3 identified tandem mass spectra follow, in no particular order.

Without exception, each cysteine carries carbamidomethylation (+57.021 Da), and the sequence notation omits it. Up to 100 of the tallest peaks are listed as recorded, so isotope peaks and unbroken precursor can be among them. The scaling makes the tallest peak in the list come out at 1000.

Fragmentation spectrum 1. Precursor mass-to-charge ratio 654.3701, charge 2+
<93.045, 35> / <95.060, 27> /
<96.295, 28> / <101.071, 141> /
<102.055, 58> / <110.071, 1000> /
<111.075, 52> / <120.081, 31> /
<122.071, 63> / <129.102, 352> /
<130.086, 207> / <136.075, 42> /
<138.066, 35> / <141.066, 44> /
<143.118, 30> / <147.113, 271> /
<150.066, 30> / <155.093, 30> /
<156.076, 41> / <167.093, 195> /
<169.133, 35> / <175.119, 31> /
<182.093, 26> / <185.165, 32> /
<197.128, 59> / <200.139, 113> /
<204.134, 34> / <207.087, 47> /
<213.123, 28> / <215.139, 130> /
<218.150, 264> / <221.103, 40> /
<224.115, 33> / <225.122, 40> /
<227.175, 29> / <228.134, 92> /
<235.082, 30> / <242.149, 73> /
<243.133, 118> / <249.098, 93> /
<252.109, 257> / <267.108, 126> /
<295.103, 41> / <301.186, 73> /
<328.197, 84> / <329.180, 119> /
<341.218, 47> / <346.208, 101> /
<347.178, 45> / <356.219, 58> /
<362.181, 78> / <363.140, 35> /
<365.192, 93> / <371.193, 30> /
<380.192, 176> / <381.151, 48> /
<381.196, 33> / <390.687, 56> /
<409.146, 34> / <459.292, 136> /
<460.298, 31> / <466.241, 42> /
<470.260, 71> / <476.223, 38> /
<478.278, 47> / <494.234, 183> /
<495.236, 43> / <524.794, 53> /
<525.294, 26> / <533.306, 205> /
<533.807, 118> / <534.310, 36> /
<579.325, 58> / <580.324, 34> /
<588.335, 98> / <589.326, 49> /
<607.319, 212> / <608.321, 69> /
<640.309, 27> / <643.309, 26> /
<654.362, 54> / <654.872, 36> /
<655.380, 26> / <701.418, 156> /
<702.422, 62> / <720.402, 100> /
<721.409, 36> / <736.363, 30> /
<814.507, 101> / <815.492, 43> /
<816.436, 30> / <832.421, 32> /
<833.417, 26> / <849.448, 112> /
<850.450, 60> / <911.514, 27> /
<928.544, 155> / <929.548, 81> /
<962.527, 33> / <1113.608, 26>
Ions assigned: y1 = 147.113, y2 = 218.150, y3 = 346.208, y4 = 459.292, y5 = 588.335, y6 = 701.418, y7 = 814.507, y8 = 928.544, y9++ = 533.306, b2 = 243.133, b3 = 380.192, b4 = 494.234, b5 = 607.319, b6 = 720.402, b7 = 849.448, b8 = 962.527, y1-H2O = 129.102, y1-NH3 = 130.086, y2-H2O = 200.139, y3-H2O = 328.197, y3-NH3 = 329.180, y8-NH3 = 911.514, y9-NH3++ = 524.794, b2-H2O = 225.122, b3-H2O = 362.181, b4-H2O = 476.223, b7-NH3 = 832.421, a2 = 215.139, a4 = 466.241, a5 = 579.325, int(HN-CO) = 224.115, int(II) = 227.175, int(NI) = 228.134, int(LQ) = 242.149, int(EH-H2O) = 249.098, int(HN) = 252.109, int(EH) = 267.108, int(NII) = 341.218, int(IIE) = 356.219, int(EHN-H2O) = 363.140, int(HNI) = 365.192, int(ELQ) = 371.193, int(EHN) = 381.151, int(NIIE) = 470.260, int(HNII) = 478.278, immonium Q = 101.071, immonium E = 102.055, immonium H = 110.071, immonium H iso1 = 111.075, b3 iso1 = 381.196, y4 iso1 = 460.298, b4 iso1 = 495.236, y9-NH3++ iso1 = 525.294, y9++ iso1 = 533.807, y9++ iso2 = 534.310, a5 iso1 = 580.324, b5 iso1 = 608.321, y6 iso1 = 702.422, b6 iso1 = 721.409, b7 iso1 = 850.450, y8 iso1 = 929.548
Peptide call: LEHNIIELQAK (high)

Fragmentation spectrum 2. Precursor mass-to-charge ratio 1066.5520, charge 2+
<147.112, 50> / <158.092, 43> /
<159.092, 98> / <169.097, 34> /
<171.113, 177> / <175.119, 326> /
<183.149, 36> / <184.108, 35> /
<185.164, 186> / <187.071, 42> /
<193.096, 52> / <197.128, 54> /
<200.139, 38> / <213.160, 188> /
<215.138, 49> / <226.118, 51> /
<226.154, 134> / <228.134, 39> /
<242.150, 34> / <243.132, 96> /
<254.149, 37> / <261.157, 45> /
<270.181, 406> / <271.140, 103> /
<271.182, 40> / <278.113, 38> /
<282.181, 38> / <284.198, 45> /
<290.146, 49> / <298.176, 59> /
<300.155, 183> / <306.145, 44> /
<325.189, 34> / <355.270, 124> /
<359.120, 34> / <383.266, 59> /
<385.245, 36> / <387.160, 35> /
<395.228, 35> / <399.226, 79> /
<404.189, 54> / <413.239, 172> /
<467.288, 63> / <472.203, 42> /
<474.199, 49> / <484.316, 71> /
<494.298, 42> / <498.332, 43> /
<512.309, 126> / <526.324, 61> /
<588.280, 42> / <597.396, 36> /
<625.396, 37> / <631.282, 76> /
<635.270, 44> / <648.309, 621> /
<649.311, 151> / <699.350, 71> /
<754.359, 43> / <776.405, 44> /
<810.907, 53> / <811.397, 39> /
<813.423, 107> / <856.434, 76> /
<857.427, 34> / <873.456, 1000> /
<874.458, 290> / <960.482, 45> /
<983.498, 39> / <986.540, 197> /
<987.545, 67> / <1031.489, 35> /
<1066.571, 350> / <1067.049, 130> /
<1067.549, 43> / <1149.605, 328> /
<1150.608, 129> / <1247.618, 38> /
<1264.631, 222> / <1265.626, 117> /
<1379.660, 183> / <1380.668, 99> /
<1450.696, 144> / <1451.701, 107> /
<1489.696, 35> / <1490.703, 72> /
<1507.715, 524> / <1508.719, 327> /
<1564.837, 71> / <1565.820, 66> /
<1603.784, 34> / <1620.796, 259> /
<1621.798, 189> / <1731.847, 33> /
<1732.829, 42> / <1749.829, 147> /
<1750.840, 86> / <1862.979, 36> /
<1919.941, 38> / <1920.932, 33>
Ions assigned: y1 = 175.119, y2 = 290.146, y3 = 404.189, y5 = 648.309, y6 = 776.405, y7 = 873.456, y8 = 986.540, y9 = 1149.605, y10 = 1264.631, y11 = 1379.660, y12 = 1450.696, y13 = 1507.715, y13++ = 754.359, y14 = 1620.796, y14++ = 810.907, y15 = 1749.829, y17 = 1919.941, y17++ = 960.482, b2 = 213.160, b3 = 270.181, b4 = 383.266, b5 = 512.309, b6 = 625.396, b10 = 983.498, y1-NH3 = 158.092, y3-NH3 = 387.160, y5-NH3 = 631.282, y7-NH3 = 856.434, y13-H2O = 1489.696, y14-NH3 = 1603.784, y15-H2O = 1731.847, y15-NH3 = 1732.829, b5-H2O = 494.298, b15-NH3 = 1564.837, a2 = 185.164, a4 = 355.270, a5 = 484.316, a6 = 597.396, int(LG) = 171.113, int(AD) = 187.071, int(LE-CO) = 215.138, int(PK) = 226.154, int(LGA) = 242.150, int(LE) = 243.132, int(LGL) = 284.198, int(GLE) = 300.155, int(GADD) = 359.120, int(LGLE) = 413.239, int(PFND) = 474.199, int(PKPFND) = 699.350, b3 iso1 = 271.182, y5 iso1 = 649.311, y7 iso1 = 874.458, y8 iso1 = 987.545, y9 iso1 = 1150.608, y10 iso1 = 1265.626, y11 iso1 = 1380.668, y12 iso1 = 1451.701, y13 iso1 = 1508.719, y14 iso1 = 1621.798, y15 iso1 = 1750.840, y17 iso1 = 1920.932
Peptide call: VLGLELGADDYLPKPFNDR (high)

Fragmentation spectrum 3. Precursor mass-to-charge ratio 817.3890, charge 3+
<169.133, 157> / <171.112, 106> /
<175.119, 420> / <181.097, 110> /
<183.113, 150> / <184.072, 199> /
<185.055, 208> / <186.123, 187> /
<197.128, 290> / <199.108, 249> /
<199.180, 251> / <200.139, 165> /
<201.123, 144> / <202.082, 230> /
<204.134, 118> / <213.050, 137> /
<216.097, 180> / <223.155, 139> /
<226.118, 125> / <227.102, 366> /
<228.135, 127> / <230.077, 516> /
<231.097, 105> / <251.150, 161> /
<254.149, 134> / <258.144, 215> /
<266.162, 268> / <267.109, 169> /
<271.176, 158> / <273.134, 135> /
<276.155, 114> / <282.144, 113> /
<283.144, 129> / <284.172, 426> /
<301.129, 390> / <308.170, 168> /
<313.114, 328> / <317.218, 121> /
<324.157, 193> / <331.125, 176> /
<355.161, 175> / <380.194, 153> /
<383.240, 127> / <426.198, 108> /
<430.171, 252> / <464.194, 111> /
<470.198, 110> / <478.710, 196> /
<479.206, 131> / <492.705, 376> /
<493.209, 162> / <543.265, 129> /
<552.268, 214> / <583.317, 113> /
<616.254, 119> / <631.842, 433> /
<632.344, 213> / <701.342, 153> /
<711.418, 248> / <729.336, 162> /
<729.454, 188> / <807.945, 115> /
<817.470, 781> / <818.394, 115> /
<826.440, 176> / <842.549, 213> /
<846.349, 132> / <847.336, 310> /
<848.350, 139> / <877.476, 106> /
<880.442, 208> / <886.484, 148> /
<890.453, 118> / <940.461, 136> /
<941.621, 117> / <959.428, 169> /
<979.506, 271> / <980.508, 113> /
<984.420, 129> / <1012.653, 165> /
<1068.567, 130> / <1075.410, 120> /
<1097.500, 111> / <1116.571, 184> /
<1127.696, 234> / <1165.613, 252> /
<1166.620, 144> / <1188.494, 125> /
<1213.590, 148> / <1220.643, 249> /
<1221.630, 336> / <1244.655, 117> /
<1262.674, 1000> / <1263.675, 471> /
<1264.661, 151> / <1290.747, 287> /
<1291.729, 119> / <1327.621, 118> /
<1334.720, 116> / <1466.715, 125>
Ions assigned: y2 = 284.172, y3 = 383.240, y6 = 711.418, y7 = 826.440, y9 = 1068.567, y10 = 1165.613, y10++ = 583.317, y11 = 1262.674, y11++ = 631.842, b2 = 230.077, b3 = 331.125, b8 = 1075.410, b9 = 1188.494, y2-H2O = 266.162, y11-H2O = 1244.655, b2-NH3 = 213.050, b3-H2O = 313.114, a2 = 202.082, int(PPE) = 324.157, int(EHL) = 380.194, int(YEH) = 430.171, int(PPEID) = 552.268, int(WYEH) = 616.254, y11++ iso1 = 632.344, y10 iso1 = 1166.620, y11 iso1 = 1263.675
Peptide call: NDTEWYEHLPPEIDSQLVHK (high)

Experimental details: Material from Escherichia coli was analysed. Proteins were proteolysed with trypsin. Acquired on Q Exactive with HCD.